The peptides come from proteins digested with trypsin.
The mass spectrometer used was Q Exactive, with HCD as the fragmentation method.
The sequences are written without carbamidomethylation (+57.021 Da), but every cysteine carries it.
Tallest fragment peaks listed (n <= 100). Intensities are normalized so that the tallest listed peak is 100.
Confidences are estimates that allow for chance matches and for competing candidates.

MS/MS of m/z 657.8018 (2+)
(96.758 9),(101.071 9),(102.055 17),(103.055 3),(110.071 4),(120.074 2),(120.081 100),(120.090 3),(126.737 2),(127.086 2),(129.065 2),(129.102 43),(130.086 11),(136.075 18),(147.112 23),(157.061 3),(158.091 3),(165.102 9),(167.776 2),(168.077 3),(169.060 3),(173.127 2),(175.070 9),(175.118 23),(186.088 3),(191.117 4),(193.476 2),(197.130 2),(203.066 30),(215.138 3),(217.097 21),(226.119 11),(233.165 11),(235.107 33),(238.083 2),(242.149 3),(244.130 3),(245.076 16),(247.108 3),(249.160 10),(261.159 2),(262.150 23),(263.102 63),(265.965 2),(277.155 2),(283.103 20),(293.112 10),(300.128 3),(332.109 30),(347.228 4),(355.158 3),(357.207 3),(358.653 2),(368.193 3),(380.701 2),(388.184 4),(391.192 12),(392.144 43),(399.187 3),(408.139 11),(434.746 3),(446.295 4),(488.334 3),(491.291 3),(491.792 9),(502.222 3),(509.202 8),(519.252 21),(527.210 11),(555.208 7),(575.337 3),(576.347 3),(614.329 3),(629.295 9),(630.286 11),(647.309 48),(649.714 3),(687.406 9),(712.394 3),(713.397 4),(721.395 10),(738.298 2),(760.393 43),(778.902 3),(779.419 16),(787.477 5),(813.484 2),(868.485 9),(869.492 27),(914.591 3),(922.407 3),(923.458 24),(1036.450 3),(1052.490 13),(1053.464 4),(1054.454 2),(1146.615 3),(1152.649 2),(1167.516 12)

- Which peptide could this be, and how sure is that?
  {"FDEYIQQESR": 0.99}

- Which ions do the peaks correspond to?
  imm(F) at 120.081, b2 at 263.102, y5 at 647.309, b3 at 392.144, y6 at 760.393, a2 at 235.107, y7 at 923.458, y1 at 175.118, y2 at 262.150, y4 at 519.252, imm(Y) at 136.075, imm(E) at 102.055, internal DE at 245.076, y8 at 1052.490, y3 at 391.192, y9 at 1167.516, y5-17 at 630.286, internal DEY at 408.139, a4 at 527.210, internal YI-28 at 249.160, internal EY at 293.112, imm(Q) at 101.071, y5-18 at 629.295, b4 at 555.208, y4-17 at 502.222, y1-17 at 158.091, internal IQ at 242.149, internal YI at 277.155, y6(2+) at 380.701

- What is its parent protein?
  Septin (TRIADDRAFT_55770, B3RVT7, Trichoplax adhaerens), residues 138 to 147.